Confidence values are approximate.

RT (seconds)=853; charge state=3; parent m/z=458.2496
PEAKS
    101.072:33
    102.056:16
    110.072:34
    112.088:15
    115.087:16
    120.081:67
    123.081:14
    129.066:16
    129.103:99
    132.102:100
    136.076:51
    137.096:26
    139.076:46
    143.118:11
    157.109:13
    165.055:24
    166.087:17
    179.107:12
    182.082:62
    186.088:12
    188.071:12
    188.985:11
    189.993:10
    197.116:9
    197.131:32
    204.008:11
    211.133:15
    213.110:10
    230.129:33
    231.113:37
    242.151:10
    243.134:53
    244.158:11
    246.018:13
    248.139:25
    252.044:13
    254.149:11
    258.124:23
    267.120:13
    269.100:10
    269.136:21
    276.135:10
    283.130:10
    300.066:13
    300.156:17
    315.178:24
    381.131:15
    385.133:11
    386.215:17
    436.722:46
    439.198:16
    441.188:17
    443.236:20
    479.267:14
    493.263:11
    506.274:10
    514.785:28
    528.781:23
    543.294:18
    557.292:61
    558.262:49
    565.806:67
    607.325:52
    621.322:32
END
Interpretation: RSAAGDSARLAGQL (very strong)
Formula: C55H97N21O20
Error: +3.7 ppm
Matched intensity: 31%
Bonds covered: 9 of 13
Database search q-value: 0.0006
From protein: Putative Outer membrane protein, OmpA/MotB family (NITMOv2_0198, A0A0K2G6R5)
Position in protein: 100-113
Organism: Nitrospira moscoviensis
Precursor neutral mass: 1371.727 Da
Stretches of unproven order: R1-A3, S7-R9
Assignments: y_1 132.10, b_3 315.18, b_4 386.22, b_5 443.24, b_6 558.26, b_9++ 436.72, b_10++ 493.26, b_11++ 528.78, b_12++ 557.29, b_13++ 621.32, y_2-H2O 242.15, y_2-NH3 243.13, y_3-NH3 300.16, imm(Q) 101.07, imm(R-NH3) 112.09

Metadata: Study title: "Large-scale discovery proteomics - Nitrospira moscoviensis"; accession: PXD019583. Sample: Nitrospira moscoviensis. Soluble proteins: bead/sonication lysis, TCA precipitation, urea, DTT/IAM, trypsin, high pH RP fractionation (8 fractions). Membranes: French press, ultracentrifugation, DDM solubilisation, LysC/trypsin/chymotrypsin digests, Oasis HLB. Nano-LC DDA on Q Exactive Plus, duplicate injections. Conditions of this sample: strain: M-1; genome: NZ_CP011801.1; material: cells; medium: NOB mineral salts medium with nitrite; setting: membrane bioreactor, steady state; extract: membrane protein fraction (DDM solubilised). The protein sample was treated with chymotrypsin for digestion.